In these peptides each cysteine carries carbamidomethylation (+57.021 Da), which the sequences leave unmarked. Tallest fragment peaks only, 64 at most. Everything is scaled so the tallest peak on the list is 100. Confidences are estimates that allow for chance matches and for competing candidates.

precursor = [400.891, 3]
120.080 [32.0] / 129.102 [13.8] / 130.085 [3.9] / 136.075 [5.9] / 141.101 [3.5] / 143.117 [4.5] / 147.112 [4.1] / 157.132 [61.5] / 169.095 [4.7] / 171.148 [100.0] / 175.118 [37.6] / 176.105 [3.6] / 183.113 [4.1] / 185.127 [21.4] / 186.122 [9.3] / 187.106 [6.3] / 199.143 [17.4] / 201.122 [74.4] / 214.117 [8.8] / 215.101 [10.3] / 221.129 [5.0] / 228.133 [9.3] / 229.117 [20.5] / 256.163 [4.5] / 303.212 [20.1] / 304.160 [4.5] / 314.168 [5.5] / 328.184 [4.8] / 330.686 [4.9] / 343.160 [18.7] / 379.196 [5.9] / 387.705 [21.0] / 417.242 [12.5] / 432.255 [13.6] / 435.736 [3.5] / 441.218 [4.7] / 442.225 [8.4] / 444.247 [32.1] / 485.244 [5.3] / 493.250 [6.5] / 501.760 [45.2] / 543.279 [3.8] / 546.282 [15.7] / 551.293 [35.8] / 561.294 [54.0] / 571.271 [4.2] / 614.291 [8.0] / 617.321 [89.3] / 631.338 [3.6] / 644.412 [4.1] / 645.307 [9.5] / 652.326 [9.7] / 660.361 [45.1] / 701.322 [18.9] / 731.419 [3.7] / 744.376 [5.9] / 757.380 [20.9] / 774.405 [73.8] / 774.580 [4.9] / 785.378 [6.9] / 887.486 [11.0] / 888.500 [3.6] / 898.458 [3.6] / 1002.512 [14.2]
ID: VVDLNVEEKR - 99%
Mods: none; Molecular formula: C51H89N15O18; Calculated monoisotopic mass: 1199.6510 Da; Share of listed intensity explained: 66%; Bonds covered: 9 of 9; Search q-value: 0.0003; Neutral mass: 1199.651 Da
Ions assigned:
mz,ion
171.148,a2
175.118,y1
186.122,internal NV-CO
187.106,internal VD-CO
199.143,b2
201.122,internal DL-CO
214.117,internal NV
215.101,internal VD
228.133,internal LN
229.117,internal DL
303.212,y2
314.168,b3
328.184,internal VDL
330.686,y5(2+)
343.160,internal DLN
379.196,y6-NH3(2+)
387.705,y6(2+)
432.255,y3
435.736,y7-NH3(2+)
442.225,internal VDLN
444.247,y7(2+)
493.250,y8-NH3(2+)
501.760,y8(2+)
543.279,y4-H2O
551.293,y9(2+)
561.294,y4
660.361,y5
757.380,y6-NH3
774.405,y6
887.486,y7
1002.512,y8

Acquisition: The protease used was trypsin. MS2 spectra: HCD, acquired on Orbitrap Exploris 480.